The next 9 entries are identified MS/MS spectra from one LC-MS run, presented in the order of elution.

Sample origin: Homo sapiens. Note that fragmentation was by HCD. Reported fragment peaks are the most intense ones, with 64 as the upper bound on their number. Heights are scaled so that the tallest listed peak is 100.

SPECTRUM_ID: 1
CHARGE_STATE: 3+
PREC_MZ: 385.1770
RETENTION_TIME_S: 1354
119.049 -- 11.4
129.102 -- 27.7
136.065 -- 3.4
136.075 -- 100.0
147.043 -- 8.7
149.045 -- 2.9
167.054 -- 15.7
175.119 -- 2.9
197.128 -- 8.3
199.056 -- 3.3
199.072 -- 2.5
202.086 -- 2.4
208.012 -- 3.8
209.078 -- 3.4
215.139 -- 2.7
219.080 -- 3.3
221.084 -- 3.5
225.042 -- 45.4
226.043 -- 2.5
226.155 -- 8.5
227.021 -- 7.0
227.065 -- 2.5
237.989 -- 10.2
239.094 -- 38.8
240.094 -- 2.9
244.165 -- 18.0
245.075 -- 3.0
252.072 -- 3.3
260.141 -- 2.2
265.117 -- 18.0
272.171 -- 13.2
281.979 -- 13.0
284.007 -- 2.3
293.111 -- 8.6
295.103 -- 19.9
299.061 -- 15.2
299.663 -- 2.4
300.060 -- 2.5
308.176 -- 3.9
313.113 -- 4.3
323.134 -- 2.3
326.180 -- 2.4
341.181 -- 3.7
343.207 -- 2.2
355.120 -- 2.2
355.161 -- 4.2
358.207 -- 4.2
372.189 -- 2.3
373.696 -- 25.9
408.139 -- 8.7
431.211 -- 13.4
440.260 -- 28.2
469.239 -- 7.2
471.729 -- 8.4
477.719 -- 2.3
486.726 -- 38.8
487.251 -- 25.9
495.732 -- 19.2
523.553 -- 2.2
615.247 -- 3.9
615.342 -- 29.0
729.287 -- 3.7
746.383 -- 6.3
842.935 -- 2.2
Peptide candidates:
- YEDMKENPK, 0.99
Calculated monoisotopic mass: 1152.5121 Da
Intensity explained: 54%
Matched peaks: y2 at 244.165, y3 at 358.207, y4 at 487.251, y5 at 615.342, y5++ at 308.176, y6 at 746.383, y6++ at 373.696, y7++ at 431.211, y8++ at 495.732, b2 at 293.111, b3 at 408.139, y1-H2O at 129.102, y2-H2O at 226.155, y3-NH3 at 341.181, y4-H2O at 469.239, y5-NH3++ at 299.663, y8-H2O++ at 486.726, a2 at 265.117, internal-ED-H2O at 227.065, internal-ED at 245.075, internal-MK at 260.141, internal-KEN at 372.189, Y immonium at 136.075

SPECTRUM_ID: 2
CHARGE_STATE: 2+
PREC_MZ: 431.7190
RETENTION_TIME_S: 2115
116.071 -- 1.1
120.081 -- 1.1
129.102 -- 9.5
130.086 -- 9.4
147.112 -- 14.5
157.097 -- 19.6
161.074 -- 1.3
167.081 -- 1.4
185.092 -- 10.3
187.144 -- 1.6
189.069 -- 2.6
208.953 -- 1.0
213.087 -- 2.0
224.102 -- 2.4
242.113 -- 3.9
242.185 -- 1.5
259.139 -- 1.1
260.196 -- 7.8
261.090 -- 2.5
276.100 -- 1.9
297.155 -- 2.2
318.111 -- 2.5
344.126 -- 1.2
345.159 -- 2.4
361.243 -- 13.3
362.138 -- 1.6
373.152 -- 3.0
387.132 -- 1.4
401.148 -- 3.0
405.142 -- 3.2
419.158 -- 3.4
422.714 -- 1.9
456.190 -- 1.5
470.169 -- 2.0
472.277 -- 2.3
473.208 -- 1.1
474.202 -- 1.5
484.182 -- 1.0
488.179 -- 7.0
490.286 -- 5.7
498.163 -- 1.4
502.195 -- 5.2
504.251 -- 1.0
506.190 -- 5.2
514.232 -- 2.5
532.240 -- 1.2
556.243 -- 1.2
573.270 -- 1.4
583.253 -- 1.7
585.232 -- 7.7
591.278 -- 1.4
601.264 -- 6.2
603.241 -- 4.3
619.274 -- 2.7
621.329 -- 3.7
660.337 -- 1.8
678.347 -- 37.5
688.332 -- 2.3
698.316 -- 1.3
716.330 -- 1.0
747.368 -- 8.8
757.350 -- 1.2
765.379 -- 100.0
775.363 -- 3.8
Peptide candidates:
- PSGMETLK, 0.99
Calculated monoisotopic mass: 861.4266 Da
Intensity explained: 84%
Matched peaks: y1 at 147.112, y2 at 260.196, y3 at 361.243, y4 at 490.286, y5 at 621.329, y6 at 678.347, y7 at 765.379, b2 at 185.092, b3 at 242.113, b4 at 373.152, b5 at 502.195, b6 at 603.241, b7 at 716.330, y1-H2O at 129.102, y1-NH3 at 130.086, y2-H2O at 242.185, y4-H2O at 472.277, y6-H2O at 660.337, y7-H2O at 747.368, b2-H2O at 167.081, b3-H2O at 224.102, b5-H2O at 484.182, b6-H2O at 585.232, b7-H2O at 698.316, a2 at 157.097, a4 at 345.159, a5 at 474.202, a7 at 688.332, parent-H2O++ at 422.714, internal-GM-CO at 161.074, internal-GM at 189.069, internal-ME at 261.090, internal-SGM at 276.100, internal-GME at 318.111, internal-MET-H2O at 344.126, internal-MET at 362.138, internal-SGME at 405.142, internal-GMET at 419.158

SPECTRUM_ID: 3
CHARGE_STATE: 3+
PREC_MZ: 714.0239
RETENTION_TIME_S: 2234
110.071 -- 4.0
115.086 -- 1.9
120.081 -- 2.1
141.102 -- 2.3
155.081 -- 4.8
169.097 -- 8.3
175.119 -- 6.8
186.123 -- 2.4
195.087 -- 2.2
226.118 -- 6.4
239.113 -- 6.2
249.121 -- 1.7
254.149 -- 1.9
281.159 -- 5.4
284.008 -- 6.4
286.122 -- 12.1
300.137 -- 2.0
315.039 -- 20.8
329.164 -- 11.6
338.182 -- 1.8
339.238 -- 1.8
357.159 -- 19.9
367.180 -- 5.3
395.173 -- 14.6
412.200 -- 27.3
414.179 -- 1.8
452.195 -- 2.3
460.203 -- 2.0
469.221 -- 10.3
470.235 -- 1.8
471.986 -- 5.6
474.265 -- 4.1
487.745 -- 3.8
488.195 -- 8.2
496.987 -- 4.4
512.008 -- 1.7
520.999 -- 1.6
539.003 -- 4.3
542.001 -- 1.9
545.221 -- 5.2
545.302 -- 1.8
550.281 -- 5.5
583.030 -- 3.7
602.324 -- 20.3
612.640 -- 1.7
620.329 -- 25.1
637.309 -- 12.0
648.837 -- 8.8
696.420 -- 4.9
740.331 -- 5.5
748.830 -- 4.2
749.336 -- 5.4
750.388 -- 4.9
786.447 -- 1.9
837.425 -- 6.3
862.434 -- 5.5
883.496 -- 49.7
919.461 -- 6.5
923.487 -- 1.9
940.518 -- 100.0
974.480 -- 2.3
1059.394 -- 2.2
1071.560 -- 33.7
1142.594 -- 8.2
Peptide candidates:
- [Acetyl]-ANSLERMGPAMGPALGAGIER, 0.99
Calculated monoisotopic mass: 2139.0565 Da
Intensity explained: 57%
Protein's organism: Homo sapiens
Matched peaks: y1 at 175.119, y4 at 474.265, y5 at 545.302, y6 at 602.324, y8 at 786.447, y9 at 883.496, y10 at 940.518, y11 at 1071.560, y12 at 1142.594, y13++ at 620.329, y14++ at 648.837, y10-NH3 at 923.487, b20-H2O++ at 974.480, internal-PA-CO at 141.102, internal-GP at 155.081, internal-PA at 169.097, internal-GPA at 226.118, internal-MGP at 286.122, internal-PAM at 300.137, internal-MGPA at 357.159

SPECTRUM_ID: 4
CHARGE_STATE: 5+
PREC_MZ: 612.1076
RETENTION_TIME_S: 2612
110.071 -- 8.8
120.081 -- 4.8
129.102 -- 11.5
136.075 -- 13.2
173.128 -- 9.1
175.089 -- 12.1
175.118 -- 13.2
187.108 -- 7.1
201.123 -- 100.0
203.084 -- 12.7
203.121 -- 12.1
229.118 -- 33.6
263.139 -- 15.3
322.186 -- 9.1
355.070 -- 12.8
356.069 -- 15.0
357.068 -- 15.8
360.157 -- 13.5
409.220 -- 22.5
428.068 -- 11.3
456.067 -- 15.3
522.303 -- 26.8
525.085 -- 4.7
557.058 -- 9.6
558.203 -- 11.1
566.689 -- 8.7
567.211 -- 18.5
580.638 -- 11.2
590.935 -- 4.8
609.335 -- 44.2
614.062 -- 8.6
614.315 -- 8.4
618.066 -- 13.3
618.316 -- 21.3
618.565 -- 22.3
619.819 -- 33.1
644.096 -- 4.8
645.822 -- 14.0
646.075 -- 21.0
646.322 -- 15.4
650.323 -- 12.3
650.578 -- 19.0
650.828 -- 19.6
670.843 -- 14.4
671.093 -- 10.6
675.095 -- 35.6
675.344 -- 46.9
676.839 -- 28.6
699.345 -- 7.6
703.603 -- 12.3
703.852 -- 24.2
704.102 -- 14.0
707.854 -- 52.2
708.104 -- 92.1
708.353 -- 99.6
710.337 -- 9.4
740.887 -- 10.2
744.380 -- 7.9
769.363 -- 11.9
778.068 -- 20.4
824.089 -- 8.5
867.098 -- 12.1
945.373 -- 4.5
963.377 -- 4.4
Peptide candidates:
- DLMVEHTSFKEMKKNPMTNYTTVRR, 0.90
Calculated monoisotopic mass: 3055.5042 Da
Intensity explained: 24%
Protein's organism: Homo sapiens
Matched peaks: y1 at 175.118, y10++ at 619.819, y11++ at 676.839, y12++ at 740.887, y14+++ at 580.638, y18+++ at 744.380, y19+++ at 778.068, b2 at 229.118, b3 at 360.157, a2 at 201.123, H immonium at 110.071, F immonium at 120.081, Y immonium at 136.075

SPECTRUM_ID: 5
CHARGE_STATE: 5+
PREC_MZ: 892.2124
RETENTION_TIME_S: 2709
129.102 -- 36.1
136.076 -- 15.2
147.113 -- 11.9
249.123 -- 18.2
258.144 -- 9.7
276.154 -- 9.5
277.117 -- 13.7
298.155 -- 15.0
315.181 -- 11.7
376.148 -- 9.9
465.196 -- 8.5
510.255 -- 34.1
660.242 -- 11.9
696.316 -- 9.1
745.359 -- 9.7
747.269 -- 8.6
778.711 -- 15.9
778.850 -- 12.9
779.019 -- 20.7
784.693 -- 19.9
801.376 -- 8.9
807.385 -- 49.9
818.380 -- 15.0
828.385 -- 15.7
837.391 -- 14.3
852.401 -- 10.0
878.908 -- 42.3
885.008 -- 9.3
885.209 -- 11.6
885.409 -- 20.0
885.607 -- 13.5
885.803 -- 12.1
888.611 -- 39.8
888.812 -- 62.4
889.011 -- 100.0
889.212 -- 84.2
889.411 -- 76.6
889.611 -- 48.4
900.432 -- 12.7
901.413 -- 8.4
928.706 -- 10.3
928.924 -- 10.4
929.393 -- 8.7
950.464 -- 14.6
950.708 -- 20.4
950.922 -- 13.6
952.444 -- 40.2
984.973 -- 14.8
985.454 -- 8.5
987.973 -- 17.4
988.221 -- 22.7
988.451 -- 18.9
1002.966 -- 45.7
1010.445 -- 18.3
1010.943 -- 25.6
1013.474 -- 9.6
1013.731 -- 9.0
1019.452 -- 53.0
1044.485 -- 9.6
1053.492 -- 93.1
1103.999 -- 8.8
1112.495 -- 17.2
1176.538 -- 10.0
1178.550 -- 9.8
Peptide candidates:
- EFMDHSISPFMRKGMAGDWKTTFTVAQNERFDADYAEK, 0.90
Calculated monoisotopic mass: 4456.0351 Da
Intensity explained: 71%
Protein's organism: Homo sapiens
Matched peaks: y1 at 147.113, y2 at 276.154, y4 at 510.255, y6 at 696.316, y13++ at 778.850, y14++ at 828.385, y15++ at 878.908, y16++ at 952.444, y17++ at 1002.966, y18++ at 1053.492, y19+++ at 745.359, y20+++ at 807.385, b2 at 277.117, b5 at 660.242, b6 at 747.269, b18++ at 1019.452, b19++ at 1112.495, b20++ at 1176.538, b20+++ at 784.693, b21+++ at 818.380, y1-H2O at 129.102, y2-H2O at 258.144, y18-H2O++ at 1044.485, b8-H2O++ at 465.196, b18-H2O++ at 1010.445, b18-NH3++ at 1010.943, a2 at 249.123, parent-H2O^5 at 888.611, parent-NH3^5 at 888.812, internal-WK at 315.181, Y immonium at 136.076, parent-NH3^5 iso1 at 889.011, parent-NH3^5 iso2 at 889.212, parent-NH3^5 iso3 at 889.411

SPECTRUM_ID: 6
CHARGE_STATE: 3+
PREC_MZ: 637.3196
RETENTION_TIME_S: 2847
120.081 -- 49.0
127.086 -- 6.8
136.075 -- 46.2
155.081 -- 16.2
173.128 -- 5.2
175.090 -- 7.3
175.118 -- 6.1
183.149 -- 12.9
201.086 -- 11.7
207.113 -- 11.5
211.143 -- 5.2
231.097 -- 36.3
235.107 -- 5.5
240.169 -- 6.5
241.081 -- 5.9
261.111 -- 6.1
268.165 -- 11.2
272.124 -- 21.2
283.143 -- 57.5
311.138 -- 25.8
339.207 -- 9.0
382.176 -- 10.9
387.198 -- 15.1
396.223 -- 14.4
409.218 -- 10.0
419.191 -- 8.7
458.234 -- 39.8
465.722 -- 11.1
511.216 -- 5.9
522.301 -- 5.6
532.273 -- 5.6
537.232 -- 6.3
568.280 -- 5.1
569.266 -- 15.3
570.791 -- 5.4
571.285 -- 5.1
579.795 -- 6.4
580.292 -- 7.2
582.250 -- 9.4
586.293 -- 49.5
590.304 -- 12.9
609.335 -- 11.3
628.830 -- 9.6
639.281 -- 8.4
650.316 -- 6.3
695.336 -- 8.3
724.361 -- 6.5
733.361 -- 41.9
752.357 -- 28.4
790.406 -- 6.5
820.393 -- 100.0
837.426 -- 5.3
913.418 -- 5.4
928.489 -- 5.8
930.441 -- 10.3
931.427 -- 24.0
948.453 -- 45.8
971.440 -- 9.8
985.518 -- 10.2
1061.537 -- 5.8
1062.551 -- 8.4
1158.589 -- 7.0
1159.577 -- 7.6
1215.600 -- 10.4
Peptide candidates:
- YFAEALGPLQSFQARPD, 0.99
Calculated monoisotopic mass: 1908.9370 Da
Intensity explained: 83%
Matched peaks: y2 at 231.097, y3 at 387.198, y4 at 458.234, y5 at 586.293, y6 at 733.361, y7 at 820.393, y8 at 948.453, y9 at 1061.537, y10 at 1158.589, y10++ at 579.795, y11 at 1215.600, b2 at 311.138, b3 at 382.176, b4 at 511.216, b5 at 582.250, b6 at 695.336, b7 at 752.357, y5-H2O at 568.280, y5-NH3 at 569.266, y8-H2O at 930.441, y8-NH3 at 931.427, y8-H2O++ at 465.722, y10-H2O++ at 570.791, y10-NH3++ at 571.285, b11-H2O at 1159.577, a2 at 283.143, a7 at 724.361, internal-GP-CO at 127.086, internal-GP at 155.081, internal-PL-CO at 183.149, internal-AE at 201.086, internal-SF-CO at 207.113, internal-PL at 211.143, internal-SF at 235.107, internal-LGP at 268.165, internal-AEA at 272.124, internal-GPLQ at 396.223, internal-FAEA at 419.191, F immonium at 120.081, Y immonium at 136.075, y10++ iso1 at 580.292

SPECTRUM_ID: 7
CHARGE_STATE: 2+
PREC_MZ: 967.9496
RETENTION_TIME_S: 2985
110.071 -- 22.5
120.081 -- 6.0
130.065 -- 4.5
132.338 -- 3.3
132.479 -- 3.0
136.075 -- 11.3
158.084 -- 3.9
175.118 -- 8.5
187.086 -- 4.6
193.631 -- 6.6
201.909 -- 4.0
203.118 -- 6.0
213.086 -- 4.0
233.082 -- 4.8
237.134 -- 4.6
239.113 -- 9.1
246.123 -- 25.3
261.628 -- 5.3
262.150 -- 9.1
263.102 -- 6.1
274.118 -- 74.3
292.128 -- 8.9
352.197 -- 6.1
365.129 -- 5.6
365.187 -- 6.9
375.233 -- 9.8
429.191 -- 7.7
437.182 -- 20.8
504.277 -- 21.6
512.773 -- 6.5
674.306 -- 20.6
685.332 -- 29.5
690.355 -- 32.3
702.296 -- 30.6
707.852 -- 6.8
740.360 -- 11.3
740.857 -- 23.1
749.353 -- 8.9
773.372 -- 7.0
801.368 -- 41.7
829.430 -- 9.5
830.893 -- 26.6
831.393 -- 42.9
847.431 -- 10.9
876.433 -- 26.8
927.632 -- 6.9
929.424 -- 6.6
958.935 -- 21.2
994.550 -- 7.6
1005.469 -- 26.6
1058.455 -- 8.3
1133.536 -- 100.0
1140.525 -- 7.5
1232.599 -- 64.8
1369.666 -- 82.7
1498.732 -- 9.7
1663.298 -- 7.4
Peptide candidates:
- SWYQHVQEWWELSR picked at isotope +1, 0.90
Calculated monoisotopic mass: 1932.8907 Da
Intensity explained: 83%
Matched peaks: y1 at 175.118, y2 at 262.150, y3 at 375.233, y4 at 504.277, y5 at 690.355, y6 at 876.433, y7 at 1005.469, y8 at 1133.536, y9 at 1232.599, y10 at 1369.666, y10++ at 685.332, y11++ at 749.353, y12++ at 830.893, b2 at 274.118, b3 at 437.182, b5 at 702.296, b6 at 801.368, b7 at 929.424, b8 at 1058.455, y11-H2O++ at 740.360, y11-NH3++ at 740.857, a2 at 246.123, a5 at 674.306, a6 at 773.372, parent-NH3++ at 958.935, internal-HV at 237.134, internal-YQ at 292.128, H immonium at 110.071, Y immonium at 136.075, y12++ iso1 at 831.393

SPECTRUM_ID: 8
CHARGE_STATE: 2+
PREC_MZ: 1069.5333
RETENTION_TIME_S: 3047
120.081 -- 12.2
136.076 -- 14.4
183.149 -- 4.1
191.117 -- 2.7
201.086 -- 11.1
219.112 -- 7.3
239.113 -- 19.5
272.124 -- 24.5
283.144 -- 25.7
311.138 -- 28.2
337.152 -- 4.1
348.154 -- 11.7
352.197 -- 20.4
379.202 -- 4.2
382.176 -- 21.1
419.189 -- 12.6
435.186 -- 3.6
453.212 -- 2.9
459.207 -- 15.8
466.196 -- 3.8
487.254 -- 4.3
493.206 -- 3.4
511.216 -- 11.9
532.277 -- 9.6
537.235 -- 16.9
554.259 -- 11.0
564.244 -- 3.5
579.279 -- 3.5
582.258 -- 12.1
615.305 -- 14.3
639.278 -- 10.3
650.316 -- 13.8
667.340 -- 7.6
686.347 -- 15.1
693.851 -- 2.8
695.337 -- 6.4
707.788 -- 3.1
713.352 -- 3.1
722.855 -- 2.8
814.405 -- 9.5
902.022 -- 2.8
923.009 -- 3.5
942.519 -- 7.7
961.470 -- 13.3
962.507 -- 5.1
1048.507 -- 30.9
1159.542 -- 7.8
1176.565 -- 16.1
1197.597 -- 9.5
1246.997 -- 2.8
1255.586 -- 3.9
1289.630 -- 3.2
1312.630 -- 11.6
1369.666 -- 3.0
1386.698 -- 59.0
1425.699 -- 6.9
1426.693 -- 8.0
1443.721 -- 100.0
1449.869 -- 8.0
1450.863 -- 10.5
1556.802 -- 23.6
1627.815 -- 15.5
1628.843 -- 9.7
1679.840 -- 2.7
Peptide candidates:
- YFAEALGPLQSFQARPDDL, 0.99
Calculated monoisotopic mass: 2137.0480 Da
Intensity explained: 75%
Matched peaks: y4 at 459.207, y5 at 615.305, y6 at 686.347, y7 at 814.405, y8 at 961.470, y9 at 1048.507, y10 at 1176.565, y11 at 1289.630, y12 at 1386.698, y12++ at 693.851, y13 at 1443.721, y14 at 1556.802, y15 at 1627.815, b2 at 311.138, b3 at 382.176, b4 at 511.216, b5 at 582.258, b6 at 695.337, b9 at 962.507, b15 at 1679.840, y10-NH3 at 1159.542, y12-NH3 at 1369.666, y13-H2O at 1425.699, y13-NH3 at 1426.693, y13-H2O++ at 713.352, b4-H2O at 493.206, b5-H2O at 564.244, a2 at 283.144, a5 at 554.259, a6 at 667.340, internal-FA-CO at 191.117, internal-AE at 201.086, internal-FA at 219.112, internal-AEA at 272.124, internal-FAE at 348.154, internal-FAEA at 419.189, F immonium at 120.081, Y immonium at 136.076

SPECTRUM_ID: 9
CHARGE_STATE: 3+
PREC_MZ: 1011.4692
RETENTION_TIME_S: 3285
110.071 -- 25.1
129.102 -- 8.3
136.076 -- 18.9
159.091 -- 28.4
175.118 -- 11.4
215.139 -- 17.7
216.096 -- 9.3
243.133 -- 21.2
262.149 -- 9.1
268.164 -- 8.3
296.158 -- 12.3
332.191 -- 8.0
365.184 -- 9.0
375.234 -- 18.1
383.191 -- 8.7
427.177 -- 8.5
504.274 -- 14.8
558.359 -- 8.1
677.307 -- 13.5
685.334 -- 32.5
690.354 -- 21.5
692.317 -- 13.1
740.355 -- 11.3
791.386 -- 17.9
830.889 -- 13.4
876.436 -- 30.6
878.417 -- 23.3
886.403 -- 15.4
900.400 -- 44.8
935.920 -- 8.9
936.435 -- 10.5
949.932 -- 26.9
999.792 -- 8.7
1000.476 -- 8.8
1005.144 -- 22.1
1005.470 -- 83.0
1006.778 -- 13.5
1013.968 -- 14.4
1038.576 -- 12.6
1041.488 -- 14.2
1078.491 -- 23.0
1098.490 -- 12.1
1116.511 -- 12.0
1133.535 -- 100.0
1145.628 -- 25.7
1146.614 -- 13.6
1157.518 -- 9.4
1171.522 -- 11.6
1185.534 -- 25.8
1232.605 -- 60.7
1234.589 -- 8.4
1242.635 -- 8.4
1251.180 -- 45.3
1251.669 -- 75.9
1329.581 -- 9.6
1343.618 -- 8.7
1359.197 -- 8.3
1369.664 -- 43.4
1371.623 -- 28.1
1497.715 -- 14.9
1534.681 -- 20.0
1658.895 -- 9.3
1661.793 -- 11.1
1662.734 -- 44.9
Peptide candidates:
- KFMVGEVSYGSWYQHVQEWWELSR picked at isotope +1, 0.90
Calculated monoisotopic mass: 3030.4123 Da
Intensity explained: 66%
Protein's organism: Homo sapiens
Matched peaks: y1 at 175.118, y2 at 262.149, y3 at 375.234, y4 at 504.274, y5 at 690.354, y6 at 876.436, y7 at 1005.470, y8 at 1133.535, y9 at 1232.605, y10 at 1369.664, y10++ at 685.334, y11 at 1497.715, y12++ at 830.889, b9 at 1041.488, b11 at 1185.534, b12 at 1371.623, b13 at 1534.681, b14 at 1662.734, b15++ at 900.400, b16++ at 949.932, b17++ at 1013.968, b18++ at 1078.491, b19++ at 1171.522, y8-NH3 at 1116.511, y11-H2O++ at 740.355, b12-H2O++ at 677.307, parent-H2O+++ at 1005.144, internal-EL-CO at 215.139, internal-EL at 243.133, H immonium at 110.071, Y immonium at 136.076, W immonium at 159.091